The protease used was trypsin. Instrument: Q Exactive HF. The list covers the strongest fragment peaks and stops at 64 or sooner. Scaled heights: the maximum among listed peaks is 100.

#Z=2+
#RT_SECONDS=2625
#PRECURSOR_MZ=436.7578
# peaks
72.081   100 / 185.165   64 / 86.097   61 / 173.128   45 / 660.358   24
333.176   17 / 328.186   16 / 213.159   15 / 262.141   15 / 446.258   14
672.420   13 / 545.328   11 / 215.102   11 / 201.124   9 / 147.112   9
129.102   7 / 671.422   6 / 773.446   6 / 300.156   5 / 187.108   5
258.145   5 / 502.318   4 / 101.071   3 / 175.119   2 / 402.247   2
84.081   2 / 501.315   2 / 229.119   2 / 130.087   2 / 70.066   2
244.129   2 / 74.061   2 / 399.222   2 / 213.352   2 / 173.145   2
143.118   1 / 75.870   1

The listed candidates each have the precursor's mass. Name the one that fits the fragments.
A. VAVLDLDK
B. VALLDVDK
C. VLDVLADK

Candidate C.

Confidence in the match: 99%
Explained peaks:
imm. V	72.081
imm. K-NH3	84.081
imm. L/I	86.097
y1-H2O	129.102
y1-NH3	130.087
y1	147.112
a2	185.165
internal-DV-CO	187.108
b2	213.159
internal-DV	215.102
internal-LD	229.119
y2-H2O	244.129
y2	262.141
internal-LAD	300.156
b3	328.186
y3	333.176
internal-DVLA	399.222
y4	446.258
y5	545.328
y6	660.358
y7	773.446
Likely co-fragmented peptide: TVGIVGLGR, 2+, precursor 436.27. Ions: y1 175.119, b2 201.124, b3 258.145, y4 402.247, y5 501.315, y7 671.422